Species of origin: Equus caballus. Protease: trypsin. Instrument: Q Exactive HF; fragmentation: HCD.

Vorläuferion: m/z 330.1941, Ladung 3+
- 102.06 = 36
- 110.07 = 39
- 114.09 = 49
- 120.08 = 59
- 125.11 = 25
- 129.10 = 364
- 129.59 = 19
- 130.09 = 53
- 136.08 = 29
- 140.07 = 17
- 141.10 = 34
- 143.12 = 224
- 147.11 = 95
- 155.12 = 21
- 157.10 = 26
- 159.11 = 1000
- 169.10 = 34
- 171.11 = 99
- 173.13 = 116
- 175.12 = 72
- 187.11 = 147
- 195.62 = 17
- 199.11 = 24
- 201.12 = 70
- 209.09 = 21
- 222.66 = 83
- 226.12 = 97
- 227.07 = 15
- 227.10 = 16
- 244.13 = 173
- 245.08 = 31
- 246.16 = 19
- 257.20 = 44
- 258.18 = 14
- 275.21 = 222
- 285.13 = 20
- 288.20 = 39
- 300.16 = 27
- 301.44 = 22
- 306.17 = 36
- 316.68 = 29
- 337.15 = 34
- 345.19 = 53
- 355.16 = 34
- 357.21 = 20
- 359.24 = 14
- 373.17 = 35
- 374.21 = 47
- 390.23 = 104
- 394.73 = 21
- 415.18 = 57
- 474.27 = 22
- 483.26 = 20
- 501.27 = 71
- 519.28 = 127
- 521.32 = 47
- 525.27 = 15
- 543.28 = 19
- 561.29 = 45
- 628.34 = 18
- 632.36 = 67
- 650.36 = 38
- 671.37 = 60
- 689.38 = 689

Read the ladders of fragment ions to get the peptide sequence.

A neutral mass of 987.560 Da follows from the precursor at m/z 330.1941 with charge 3+.

In the y series, reading runs from the C-terminus and begins at water plus a proton (19.018):
y1 147.11: +128.09 = K
y2 275.21: +128.10 = K
y3 390.23: +115.02 = D
y4 519.28: +129.05 = E
y5 632.36: +113.08 = L/I
y6 689.38: +57.02 = G
Delta mass, final y ion to intact peptide (MH+): 299.19 = an unread stretch

b ions: N-terminus first, starting mass one proton (1.007):
b2 201.12: +200.11 = a gap consistent with L/I + S, or T + V
b(n) 357.21: +156.09 = a gap consistent with R, or G + V

Joining the ladders at b 201.12 and y 689.38: 99.08 = V

These singly charged ions give only part of the sequence: <gap 200.11>VGLEDKK. L is written for L/I.

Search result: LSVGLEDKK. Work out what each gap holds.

Gap 200.11 -> LS (200.116)
Whole peptide: calculated 987.560 Da, measured 987.560.

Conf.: 99%
Interpreted peaks:
102.06 → immonium E
129.10 → y1-H2O
129.59 → y2-NH3++
130.09 → y1-NH3
147.11 → y1
173.13 → a2
187.11 → y3-NH3++
195.62 → y3++
201.12 → b2
226.12 → int(SVG-H2O)
244.13 → int(SVG)
257.20 → y2-H2O
258.18 → y2-NH3
275.21 → y2
300.16 → int(GLE)
316.68 → y5++
345.19 → y6++
355.16 → int(EDK-H2O)
357.21 → b4
373.17 → int(EDK)
390.23 → y3
394.73 → y7++
415.18 → int(GLED)
501.27 → y4-H2O
519.28 → y4
632.36 → y5
671.37 → y6-H2O
689.38 → y6